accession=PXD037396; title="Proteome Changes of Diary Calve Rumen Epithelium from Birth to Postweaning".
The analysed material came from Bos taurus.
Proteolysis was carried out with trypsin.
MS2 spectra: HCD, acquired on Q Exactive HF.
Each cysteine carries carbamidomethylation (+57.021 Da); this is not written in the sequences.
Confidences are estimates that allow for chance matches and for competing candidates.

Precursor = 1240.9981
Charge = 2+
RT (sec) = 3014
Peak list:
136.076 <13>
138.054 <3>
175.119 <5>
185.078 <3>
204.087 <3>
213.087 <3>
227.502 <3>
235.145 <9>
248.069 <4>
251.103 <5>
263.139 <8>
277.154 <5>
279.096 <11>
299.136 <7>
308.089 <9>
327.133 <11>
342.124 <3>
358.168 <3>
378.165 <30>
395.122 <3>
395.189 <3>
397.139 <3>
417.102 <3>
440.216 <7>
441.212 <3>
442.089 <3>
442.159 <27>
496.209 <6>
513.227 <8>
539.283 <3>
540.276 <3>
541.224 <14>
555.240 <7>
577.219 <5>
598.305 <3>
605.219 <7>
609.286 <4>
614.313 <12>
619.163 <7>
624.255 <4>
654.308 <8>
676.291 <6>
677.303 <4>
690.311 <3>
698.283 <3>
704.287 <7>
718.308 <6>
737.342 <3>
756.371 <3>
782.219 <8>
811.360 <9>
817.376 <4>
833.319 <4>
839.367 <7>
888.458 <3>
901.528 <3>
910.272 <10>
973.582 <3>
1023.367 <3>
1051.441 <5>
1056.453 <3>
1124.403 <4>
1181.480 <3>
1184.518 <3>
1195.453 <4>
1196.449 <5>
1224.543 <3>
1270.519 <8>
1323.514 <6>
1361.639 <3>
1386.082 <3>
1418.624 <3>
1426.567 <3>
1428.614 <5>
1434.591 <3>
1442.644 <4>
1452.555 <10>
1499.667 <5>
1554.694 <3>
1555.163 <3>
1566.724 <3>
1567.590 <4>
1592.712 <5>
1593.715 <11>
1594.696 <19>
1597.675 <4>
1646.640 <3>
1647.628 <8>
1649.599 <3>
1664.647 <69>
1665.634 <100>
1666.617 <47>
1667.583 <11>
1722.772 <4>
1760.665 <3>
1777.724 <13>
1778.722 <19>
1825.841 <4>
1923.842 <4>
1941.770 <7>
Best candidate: VYDYYLPDEQATIQYSDSCE with a sodium ion in place of a proton (+21.982 Da); the site is not settled
Confidence: 90%
Organism: Bos taurus
Matched peaks:
ion	m/z
y2	308.089
y3	395.122
y5	619.163
y6	782.219
y7	910.272
y8	1023.367
y9	1124.403
y10	1195.453
y11	1323.514
y12	1452.555
y13	1567.590
y14	1664.647
y15	1777.724
b2	263.139
b3	378.165
b4	541.224
b5	704.287
b6	817.376
y14-H2O	1646.640
y14-NH3	1647.628
y15-NH3	1760.665
b13-NH3	1554.694
a2	235.145
internal YYL	440.216
internal YDY	442.159
internal DYYL	555.240
internal YDYY	605.219
imm(Y)	136.076
y10 iso1	1196.449
y15 iso1	1778.722